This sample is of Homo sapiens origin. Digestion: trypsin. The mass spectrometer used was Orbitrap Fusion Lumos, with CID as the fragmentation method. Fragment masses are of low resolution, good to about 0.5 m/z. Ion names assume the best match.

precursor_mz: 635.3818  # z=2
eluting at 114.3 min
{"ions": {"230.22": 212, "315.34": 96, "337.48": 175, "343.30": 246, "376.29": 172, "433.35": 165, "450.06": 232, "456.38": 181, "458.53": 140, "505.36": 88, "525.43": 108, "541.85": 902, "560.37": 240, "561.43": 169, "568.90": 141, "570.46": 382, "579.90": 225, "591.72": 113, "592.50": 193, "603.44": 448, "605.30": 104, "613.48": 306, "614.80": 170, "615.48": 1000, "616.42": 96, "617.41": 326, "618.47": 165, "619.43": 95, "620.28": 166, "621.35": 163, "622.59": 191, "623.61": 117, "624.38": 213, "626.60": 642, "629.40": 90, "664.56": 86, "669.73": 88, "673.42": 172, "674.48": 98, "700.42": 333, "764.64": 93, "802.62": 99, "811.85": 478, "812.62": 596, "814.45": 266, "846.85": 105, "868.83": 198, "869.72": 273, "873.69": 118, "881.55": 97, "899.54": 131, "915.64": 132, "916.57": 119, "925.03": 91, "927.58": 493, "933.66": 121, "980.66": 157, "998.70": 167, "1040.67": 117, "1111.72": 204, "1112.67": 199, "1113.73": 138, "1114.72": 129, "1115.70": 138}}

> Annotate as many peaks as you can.
603.44: y5, 700.42: y6 +P, 814.45: y7 +N, 927.58: y8 +L, 343.30: b1 +(tmt)-I, 456.38: b2 +L, 570.46: b3 +N, 899.54: b6 +PMT, 998.70: b7 +V, 881.55: b6-H2O, 980.66: b7-H2O, 315.34: a1, 626.60: precursor-H2O^2+

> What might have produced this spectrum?
(tmt)-ILNPMTVPR
Certainty: very strong, 99%

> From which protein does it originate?
Conserved oligomeric Golgi complex subunit 3 (COG3, Q96JB2), residues 649 to 657.

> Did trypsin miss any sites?
Zero missed sites.

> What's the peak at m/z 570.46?
m/z 570.46 is identified as b3, representing the first 3 residues (ILN), charge 1+.